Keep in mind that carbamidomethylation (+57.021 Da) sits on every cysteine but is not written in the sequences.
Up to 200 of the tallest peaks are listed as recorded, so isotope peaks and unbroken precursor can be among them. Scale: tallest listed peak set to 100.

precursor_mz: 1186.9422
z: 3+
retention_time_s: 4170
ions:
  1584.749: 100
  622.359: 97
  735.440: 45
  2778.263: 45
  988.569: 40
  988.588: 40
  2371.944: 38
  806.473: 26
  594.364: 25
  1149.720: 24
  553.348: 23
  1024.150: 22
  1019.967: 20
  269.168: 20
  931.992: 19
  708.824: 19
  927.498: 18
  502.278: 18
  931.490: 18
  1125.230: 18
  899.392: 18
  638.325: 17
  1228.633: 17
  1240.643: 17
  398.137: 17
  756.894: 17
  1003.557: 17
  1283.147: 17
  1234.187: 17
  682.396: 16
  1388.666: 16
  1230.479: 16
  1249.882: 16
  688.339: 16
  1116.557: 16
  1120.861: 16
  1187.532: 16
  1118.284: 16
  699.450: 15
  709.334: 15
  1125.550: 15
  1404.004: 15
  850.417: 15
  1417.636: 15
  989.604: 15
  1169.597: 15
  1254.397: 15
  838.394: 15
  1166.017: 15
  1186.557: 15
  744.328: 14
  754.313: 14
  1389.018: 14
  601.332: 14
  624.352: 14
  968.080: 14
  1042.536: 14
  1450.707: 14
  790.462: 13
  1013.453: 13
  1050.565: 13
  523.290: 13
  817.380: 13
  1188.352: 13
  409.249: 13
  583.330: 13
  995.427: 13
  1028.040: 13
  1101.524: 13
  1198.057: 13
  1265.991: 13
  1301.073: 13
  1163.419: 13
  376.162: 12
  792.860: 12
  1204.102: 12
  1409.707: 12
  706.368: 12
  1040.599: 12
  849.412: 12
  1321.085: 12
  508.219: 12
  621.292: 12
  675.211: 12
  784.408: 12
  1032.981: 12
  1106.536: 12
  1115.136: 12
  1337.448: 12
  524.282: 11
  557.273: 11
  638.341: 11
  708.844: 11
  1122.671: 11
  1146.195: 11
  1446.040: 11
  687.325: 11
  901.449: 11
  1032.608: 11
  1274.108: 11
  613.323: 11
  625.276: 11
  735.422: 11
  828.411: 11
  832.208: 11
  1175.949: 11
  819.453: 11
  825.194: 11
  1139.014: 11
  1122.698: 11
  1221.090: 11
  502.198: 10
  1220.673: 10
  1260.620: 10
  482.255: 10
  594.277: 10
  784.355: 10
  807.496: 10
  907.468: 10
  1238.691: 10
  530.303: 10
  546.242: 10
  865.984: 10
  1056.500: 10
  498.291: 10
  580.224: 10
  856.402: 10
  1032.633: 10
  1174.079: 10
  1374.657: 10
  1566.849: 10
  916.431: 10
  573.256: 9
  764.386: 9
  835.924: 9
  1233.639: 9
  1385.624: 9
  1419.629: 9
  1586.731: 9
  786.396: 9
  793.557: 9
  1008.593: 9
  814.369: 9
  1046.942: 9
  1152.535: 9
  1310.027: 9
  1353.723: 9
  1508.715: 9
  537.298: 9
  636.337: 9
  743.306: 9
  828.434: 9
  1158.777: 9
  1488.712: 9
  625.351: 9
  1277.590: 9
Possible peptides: {"[Gln->pyro-Glu]-QAILNVLASIINDGDEVLLPAPYWVSYDEMVK": "90%"}
Modifications: cyclisation to pyroglutamate on the N-terminus | Chemical formula: C164H252N36O50S | Share of listed intensity explained: 18% | Bond coverage: 10 of 31 | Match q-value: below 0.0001 | Protein match: Aminotransferase (D1632_09935, A0A3M7LAW1) | Protein positions: 102-133 | Organism: Chryseobacterium nematophagum | Observed mass: 3557.805 Da
Assignments: 1584.749 y13 | 622.359 b6 | 735.440 b7 | 988.588 b10-H2O | 806.473 b8 | 594.364 a6 | 708.824 y11^2+ | 523.290 b5 | 409.249 b4 | 792.860 y13^2+ | 849.412 y14^2+ | 621.292 y5 | 784.355 y6

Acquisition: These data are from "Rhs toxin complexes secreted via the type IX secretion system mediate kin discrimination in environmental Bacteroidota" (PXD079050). Organism(s): Chryseobacterium nematophagum. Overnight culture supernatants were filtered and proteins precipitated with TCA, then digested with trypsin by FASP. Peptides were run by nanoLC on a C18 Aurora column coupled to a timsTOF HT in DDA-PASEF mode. The protease used was trypsin. Recorded on timsTOF HT.